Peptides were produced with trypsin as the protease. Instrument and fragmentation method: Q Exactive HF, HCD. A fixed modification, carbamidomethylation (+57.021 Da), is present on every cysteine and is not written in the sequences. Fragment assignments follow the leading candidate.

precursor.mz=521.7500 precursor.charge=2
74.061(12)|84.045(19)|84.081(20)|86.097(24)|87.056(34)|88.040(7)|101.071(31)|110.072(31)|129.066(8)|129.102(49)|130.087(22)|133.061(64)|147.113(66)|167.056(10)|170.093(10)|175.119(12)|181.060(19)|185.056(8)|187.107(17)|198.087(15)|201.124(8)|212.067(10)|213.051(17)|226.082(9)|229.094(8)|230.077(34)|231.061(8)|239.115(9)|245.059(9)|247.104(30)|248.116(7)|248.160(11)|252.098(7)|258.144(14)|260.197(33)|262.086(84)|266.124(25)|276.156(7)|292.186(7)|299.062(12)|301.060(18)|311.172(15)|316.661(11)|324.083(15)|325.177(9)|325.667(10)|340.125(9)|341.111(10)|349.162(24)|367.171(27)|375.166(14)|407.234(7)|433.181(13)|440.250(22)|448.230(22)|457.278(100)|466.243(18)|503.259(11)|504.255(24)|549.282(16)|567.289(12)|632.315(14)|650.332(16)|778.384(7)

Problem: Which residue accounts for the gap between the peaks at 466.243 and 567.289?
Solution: The gap comes to 101.046. The residue that fits is threonine (T), residue mass 101.048.

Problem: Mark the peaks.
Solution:
133.061,y1 +N
247.104,y2 +N
375.166,y3 +Q
129.066,b2 +GA
266.124,b3 +H
367.171,b4 +T
466.243,b5 +V
567.289,b6 +T
229.094,y2-H2O
230.077,y2-NH3
248.116,b3-H2O
349.162,b4-H2O
448.230,b5-H2O
549.282,b6-H2O
650.332,b7-H2O
325.667,b7-H2O^2
778.384,b8-H2O
101.071,a2
74.061,immonium T
84.045,immonium Q-NH3
87.056,immonium N
110.072,immonium H

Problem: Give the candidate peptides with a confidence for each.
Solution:
#1 GAHTVTTQNN, 99%

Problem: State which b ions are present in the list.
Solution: b2, b3, b4, b5 and b6.